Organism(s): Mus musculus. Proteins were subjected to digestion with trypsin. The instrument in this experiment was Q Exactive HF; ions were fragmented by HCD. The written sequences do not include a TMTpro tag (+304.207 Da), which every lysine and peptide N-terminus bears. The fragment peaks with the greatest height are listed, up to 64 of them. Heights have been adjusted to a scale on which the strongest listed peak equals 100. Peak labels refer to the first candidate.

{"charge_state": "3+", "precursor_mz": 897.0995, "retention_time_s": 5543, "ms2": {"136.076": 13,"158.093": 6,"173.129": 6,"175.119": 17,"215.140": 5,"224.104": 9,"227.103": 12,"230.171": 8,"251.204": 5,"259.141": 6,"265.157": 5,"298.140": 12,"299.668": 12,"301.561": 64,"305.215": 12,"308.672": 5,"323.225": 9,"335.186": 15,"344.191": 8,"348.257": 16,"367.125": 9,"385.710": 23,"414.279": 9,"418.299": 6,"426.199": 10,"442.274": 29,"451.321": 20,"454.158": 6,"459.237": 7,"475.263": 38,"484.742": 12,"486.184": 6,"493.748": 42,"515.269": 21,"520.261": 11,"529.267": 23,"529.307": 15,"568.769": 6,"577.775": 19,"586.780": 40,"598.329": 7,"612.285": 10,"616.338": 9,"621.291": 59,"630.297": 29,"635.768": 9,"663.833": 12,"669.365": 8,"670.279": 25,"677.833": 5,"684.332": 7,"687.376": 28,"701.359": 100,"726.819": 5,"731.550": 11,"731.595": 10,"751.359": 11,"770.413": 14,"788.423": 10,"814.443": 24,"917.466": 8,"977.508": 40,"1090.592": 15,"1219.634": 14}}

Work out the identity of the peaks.
175.119,y1 +R
475.263,y4 +AQT
701.359,y6 +PE
814.443,y7 +I
977.508,y8 +Y
1090.592,y9 +I
1219.634,y10 +E
442.274,b1 +H
529.307,b2 +S
265.157,b2++
616.338,b3 +S
308.672,b3++
687.376,b4 +A
344.191,b4++
788.423,b5 +T
917.466,b6 +E
459.237,b6++
635.768,b9++ +S(+79.97)AD
158.093,y1-NH3
259.141,y2-NH3
684.332,y6-NH3
598.329,b3-H2O
299.668,b3-H2O++
669.365,b4-H2O
335.186,b4-H2O++
770.413,b5-H2O
385.710,b5-H2O++
493.748,b7-H3PO4++
529.267,b8-H3PO4++
586.780,b9-H3PO4++
630.297,b10-H3PO4++
670.279,b10-H2O++
726.819,b11-H2O++
751.359,b12-H3PO4++
414.279,a1
227.103,int. PE
298.140,int. PEA
426.199,int. PEAQ
136.076,Y immonium
305.215,whole tag

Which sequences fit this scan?
HSSATES(+79.97)ADSIEIYIPEAQTR
Conf.: 99%